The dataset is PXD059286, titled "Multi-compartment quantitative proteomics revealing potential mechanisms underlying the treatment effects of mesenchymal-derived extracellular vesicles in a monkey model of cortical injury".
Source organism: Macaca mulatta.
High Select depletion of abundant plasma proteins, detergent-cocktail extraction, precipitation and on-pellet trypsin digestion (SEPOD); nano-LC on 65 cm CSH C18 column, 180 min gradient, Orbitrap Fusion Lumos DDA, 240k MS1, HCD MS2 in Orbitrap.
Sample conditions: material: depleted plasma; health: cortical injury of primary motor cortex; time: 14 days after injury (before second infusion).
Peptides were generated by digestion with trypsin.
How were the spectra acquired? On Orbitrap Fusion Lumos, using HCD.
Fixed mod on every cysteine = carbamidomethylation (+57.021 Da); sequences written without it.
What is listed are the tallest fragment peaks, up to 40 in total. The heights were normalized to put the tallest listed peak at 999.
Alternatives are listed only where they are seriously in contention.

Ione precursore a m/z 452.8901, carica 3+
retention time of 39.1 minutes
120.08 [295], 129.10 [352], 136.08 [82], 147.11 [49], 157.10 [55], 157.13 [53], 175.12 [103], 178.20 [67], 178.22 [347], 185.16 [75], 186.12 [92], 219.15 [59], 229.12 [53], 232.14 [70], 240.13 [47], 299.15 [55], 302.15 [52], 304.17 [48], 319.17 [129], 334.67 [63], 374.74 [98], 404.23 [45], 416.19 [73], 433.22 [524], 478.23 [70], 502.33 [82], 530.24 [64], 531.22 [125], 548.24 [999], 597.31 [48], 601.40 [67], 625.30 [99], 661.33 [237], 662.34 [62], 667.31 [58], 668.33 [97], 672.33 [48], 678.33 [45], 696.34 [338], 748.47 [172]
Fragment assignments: 175.12 -> y1 +R; 232.14 -> y2 +G; 319.17 -> y3 +S; 433.22 -> y4 +N; 548.24 -> y5 +D; 661.33 -> y6 +I; 186.12 -> b2 +GK; 478.23 -> b4 +EY; 625.30 -> b5 +F; 696.34 -> b6 +A; 302.15 -> y3-NH3; 416.19 -> y4-NH3; 530.24 -> y5-H2O; 531.22 -> y5-NH3; 678.33 -> b6-H2O; 597.31 -> a5; 229.12 -> int. ID; 120.08 -> F immonium; 136.08 -> Y immonium
Best candidate: GKEYFAIDNSGR
Match confidence: secure, 99%
Alternative assignments: none
Modified residues: none
Elemental formula: C59H89N17O20
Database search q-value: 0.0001
Protein: Cadherin-5 (CDH5, F6RFA8)
Species: Macaca mulatta
Order not fixed by the main ion series: G1-K2, E3-Y4